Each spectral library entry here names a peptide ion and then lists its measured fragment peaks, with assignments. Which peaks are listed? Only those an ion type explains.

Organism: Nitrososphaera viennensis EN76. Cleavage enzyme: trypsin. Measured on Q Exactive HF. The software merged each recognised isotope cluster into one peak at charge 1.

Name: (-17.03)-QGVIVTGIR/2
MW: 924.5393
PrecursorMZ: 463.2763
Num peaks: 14
72.081 23 imm V
74.061 3 imm T
86.097 100 imm L/I
175.119 9 y1
240.134 7 a3
268.128 4 b3
345.224 10 y3
353.218 26 a4
381.213 15 b4
429.245 6 y4-NH3
446.272 74 y4
527.330 3 y5-H2O
545.340 66 y5
658.423 9 y6
P(correct): 99%